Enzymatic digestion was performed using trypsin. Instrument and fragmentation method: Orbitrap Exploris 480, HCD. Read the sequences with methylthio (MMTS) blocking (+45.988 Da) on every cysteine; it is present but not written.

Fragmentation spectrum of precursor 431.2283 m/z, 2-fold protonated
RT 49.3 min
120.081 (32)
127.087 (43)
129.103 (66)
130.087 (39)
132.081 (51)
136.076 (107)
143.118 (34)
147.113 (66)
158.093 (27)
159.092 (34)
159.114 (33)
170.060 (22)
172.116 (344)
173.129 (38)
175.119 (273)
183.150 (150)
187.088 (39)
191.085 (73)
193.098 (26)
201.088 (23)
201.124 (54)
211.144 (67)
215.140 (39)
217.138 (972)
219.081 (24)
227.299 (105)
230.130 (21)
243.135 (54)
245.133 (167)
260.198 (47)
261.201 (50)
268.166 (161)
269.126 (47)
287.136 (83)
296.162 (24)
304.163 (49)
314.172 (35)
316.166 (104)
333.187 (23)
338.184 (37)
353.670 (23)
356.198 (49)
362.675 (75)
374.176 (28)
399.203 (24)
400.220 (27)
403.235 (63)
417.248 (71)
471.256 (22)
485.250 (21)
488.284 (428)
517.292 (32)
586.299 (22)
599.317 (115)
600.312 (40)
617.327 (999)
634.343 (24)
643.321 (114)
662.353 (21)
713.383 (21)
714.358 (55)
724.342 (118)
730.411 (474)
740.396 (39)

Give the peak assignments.
- 175.119: y1 +R
- 304.163: y2 +E
- 417.248: y3 +I
- 488.284: y4 +A
- 617.327: y5 +E
- 730.411: y6 +L
- 245.133: b2 +ML
- 374.176: b3 +E
- 158.093: y1-NH3
- 287.136: y2-NH3
- 400.220: y3-NH3
- 471.256: y4-NH3
- 599.317: y5-H2O
- 713.383: y6-NH3
- 217.138: a2
- 201.088: int EA
- 215.140: int LE-CO
- 243.135: int LE
- 296.162: int LEA-H2O
- 314.172: int LEA

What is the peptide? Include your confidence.
MLEAIER
Conf.: firm

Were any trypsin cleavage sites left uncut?
Missed cleavages: none.

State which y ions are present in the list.
y1, y2, y3, y4, y5 and y6.

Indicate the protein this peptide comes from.
TSA1-like protein (NAI2, Q9LSB4), residues 151 to 157; the same sequence is also encoded elsewhere (other genes: 7).

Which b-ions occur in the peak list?
b2 and b3.